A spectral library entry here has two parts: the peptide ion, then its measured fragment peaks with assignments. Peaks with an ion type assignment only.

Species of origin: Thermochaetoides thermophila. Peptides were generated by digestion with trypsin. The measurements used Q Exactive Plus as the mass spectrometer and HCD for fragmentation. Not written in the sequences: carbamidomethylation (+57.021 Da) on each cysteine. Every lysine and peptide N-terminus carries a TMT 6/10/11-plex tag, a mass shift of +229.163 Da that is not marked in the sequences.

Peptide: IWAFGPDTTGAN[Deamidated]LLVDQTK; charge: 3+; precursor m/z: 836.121
120.081 16 immonium F, 159.091 8 immonium W, 185.092 6 int PD-CO, 201.123 15 int N[Deamidated]L-CO, 213.087 7 int PD, 229.118 8 int N[Deamidated]L, 230.170 25 tag ion, 270.108 12 int GPD,
315.258 4 a1, 343.160 4 int VDQ, 343.253 16 b1, 371.155 5 int GPDT, 376.275 43 y1, 477.322 34 y2, 529.333 16 b2, 587.369 4 y3-H2O,
588.354 12 y3-NH3, 600.369 50 b3, 605.381 45 y3, 702.400 5 y4-H2O, 703.388 4 y4-NH3, 719.444 4 a4, 720.407 100 y4, 747.438 74 b4,
802.457 4 y5-NH3, 804.459 65 b5, 819.476 79 y5, 914.550 4 y6-H2O, 932.560 76 y6, 1016.538 36 b7, 1045.644 8 y7, 1099.575 6 b8-H2O,
1117.582 17 b8, 1160.669 22 y8, 1218.638 12 b9, 1275.660 9 b10, 1288.729 5 y10, 1346.692 12 b11, 1461.720 8 b12
Estimated probability: 99%